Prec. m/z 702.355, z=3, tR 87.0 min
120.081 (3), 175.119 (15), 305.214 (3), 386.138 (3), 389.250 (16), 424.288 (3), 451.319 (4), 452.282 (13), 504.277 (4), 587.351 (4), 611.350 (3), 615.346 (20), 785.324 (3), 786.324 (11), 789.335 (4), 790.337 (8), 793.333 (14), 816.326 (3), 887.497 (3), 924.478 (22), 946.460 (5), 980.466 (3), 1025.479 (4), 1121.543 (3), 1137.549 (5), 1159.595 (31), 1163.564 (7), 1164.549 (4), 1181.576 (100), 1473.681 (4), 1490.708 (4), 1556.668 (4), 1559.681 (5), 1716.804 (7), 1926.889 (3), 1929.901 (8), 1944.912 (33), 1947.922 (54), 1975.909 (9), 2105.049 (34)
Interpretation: (+304.21)-FYPPDPSQLTEDITR, carrying a sodium ion in place of a proton (+21.982 Da) at an undetermined site
Confidence: 40%
Alternatives: other (60%)
Assigned peaks: 120.081 -> imm F; 175.119 -> y1; 305.214 -> intact tag; 389.250 -> y3; 424.288 -> a1; 452.282 -> b1; 504.277 -> y4; 587.351 -> a2; 615.346 -> b2; 946.460 -> b5; 1159.595 -> y10; 1473.681 -> y13-NH3; 1490.708 -> y13; 1716.804 -> b12; 2105.049 -> p

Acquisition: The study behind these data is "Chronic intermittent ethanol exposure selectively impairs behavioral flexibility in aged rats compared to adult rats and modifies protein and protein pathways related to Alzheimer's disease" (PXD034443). Organism(s): Rattus norvegicus. The sample: material: hippocampus; time: aged (70 weeks old at start); tmt mix: ethanol gavage and water gavage rats; fraction: 24. The protease used was trypsin. The measurements were made on Q Exactive HF.